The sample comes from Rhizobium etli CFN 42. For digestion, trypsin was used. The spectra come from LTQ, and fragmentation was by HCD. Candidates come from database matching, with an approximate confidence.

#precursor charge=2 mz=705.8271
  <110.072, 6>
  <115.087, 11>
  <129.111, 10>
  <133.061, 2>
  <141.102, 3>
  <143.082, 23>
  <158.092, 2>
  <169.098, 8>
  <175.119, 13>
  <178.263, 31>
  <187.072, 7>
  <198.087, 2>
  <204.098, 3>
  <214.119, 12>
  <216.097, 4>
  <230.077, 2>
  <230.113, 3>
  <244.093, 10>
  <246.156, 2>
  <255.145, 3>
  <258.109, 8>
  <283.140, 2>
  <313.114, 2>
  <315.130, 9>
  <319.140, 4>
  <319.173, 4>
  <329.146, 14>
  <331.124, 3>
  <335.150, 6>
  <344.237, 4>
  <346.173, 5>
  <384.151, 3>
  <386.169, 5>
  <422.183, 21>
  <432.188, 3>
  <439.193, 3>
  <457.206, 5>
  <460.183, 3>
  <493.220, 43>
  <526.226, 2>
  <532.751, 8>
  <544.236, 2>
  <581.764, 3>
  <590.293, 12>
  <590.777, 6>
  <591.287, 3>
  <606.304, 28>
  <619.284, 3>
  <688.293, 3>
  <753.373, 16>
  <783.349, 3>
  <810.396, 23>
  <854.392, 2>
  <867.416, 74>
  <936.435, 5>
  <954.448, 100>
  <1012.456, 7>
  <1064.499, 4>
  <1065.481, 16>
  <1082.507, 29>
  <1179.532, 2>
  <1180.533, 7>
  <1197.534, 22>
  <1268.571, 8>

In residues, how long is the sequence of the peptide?
It contains 14 residues.

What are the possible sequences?
AAADQSGGFIASC[+57.0215]R
ID confidence: 99%

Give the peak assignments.
a2+ 115.087 | b2+ 143.082 | y1-NH3+ 158.092 | y1+ 175.119 | internal-AD 187.072 | internal-QS-H2O 198.087 | b3+ 214.119 | internal-QS 216.097 | internal-DQ 244.093 | internal-AAD 258.109 | internal-DQS-H2O 313.114 | internal-ADQ 315.130 | b4+ 329.146 | internal-DQS 331.124 | y2+ 335.150 | internal-AADQ 386.169 | y3+ 422.183 | b5-H2O+ 439.193 | b5+ 457.206 | y4+ 493.220 | b6-H2O+ 526.226 | y10-H2O++ 532.751 | b6+ 544.236 | y5+ 606.304 | y6+ 753.373 | y7+ 810.396 | y8+ 867.416 | y9-H2O+ 936.435 | y9+ 954.448 | y10-H2O+ 1064.499 | y10-NH3+ 1065.481 | y10+ 1082.507 | y11-H2O+ 1179.532 | y11+ 1197.534 | y12+ 1268.571

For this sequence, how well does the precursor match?
m/z calculated: 705.8252. Resulting error: +2.8 ppm.